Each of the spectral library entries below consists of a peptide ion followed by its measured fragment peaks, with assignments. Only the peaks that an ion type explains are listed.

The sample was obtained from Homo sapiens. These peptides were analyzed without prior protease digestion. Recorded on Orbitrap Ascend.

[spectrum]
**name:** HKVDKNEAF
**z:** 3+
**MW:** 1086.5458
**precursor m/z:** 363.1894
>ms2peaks
110.071[34%] Imm-H
120.081[100%] Imm-F
166.086[44%] y1
248.151[4%] b2-H2O
266.161[11%] b2
352.694[5%] b6-H2O^2
353.188[8%] b6-NH3^2
365.229[3%] b3
480.256[5%] b4
608.353[13%] b5
722.390[15%] b6
823.444[6%] a7
834.414[10%] b7-NH3
851.428[15%] b7
894.479[45%] a8
922.475[15%] b8
Est. probability: 0.99

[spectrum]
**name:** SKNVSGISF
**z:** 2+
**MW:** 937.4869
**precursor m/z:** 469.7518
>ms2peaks
120.081[67%] Imm-F
166.086[82%] y1
198.124[3%] b2-H2O
201.124[3%] internal IS
216.134[13%] b2
235.108[13%] y2-H2O
253.118[100%] y2
258.145[5%] internal SGI
312.167[3%] b3-H2O
330.178[5%] b3
345.177[7%] internal SGIS
358.173[4%] internal NVSG
401.252[3%] a4
405.213[3%] y4-H2O
412.220[3%] b4-NH3
429.246[14%] b4
488.284[2%] a5
492.245[3%] y5-H2O
498.267[4%] b5-H2O
516.279[9%] b5
555.287[5%] b6-H2O
556.276[3%] b6-NH3
573.300[16%] b6
658.388[26%] a7
668.373[9%] b7-H2O
669.359[12%] b7-NH3
686.384[50%] b7
745.421[4%] a8
755.403[8%] b8-H2O
756.394[7%] b8-NH3
773.416[30%] b8
Est. probability: 0.99

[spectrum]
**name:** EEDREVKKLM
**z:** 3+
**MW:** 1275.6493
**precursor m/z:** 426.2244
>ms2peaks
150.059[26%] y1
452.276[23%] y7^2
509.791[28%] y8^2
512.212[33%] b4-H2O
519.332[34%] y4
530.223[16%] b4
641.251[51%] b5-H2O
868.419[62%] b7-H2O
886.438[23%] b7
996.512[60%] b8-H2O
1109.597[59%] b9-H2O
1127.602[100%] b9
Est. probability: 0.99